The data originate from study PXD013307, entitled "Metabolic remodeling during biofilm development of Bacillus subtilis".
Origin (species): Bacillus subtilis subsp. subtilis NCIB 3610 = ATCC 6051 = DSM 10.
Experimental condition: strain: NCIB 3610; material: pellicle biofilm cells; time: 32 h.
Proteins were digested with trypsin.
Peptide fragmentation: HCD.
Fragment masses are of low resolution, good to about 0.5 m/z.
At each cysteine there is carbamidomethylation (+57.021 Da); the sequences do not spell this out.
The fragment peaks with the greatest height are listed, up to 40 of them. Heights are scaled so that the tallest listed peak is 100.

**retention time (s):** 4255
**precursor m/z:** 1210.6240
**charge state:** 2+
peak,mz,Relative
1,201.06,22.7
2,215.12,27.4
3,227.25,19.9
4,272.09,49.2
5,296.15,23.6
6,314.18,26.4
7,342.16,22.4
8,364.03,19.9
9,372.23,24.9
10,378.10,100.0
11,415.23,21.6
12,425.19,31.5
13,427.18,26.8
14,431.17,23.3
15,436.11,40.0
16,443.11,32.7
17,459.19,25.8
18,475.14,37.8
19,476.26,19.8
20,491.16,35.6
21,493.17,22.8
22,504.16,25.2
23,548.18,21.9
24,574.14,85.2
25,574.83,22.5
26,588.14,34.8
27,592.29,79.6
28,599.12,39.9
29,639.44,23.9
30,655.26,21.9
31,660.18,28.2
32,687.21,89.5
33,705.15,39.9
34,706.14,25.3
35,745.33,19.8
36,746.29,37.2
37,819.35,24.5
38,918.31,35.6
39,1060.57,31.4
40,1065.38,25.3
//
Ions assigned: 378.10 b3, 436.11 y4, 491.16 b4, 574.14 b5-H2O, 592.29 b5, 599.12 y5, 687.21 b6-H2O, 705.15 b6, 745.33 y14²⁺, 746.29 y6, 918.31 y8, 1065.38 y9
Proposed sequence: VYDITIIGGGPVGLFTAFYGGM(+15.99)R, probability 90%
Modifications: oxidation on M22; Elemental formula: C113H170N26O31S; Precursor error: +3.7 ppm; Bond coverage: 10 of 22; Source protein: Ferredoxin--NADP reductase 2 (yumC, O05268); Species: Bacillus subtilis; Neutral mass: 2419.233 Da; Stretches of unproven order: V1-D3, I7-G9, G10-L14, T16-A17, G20-R23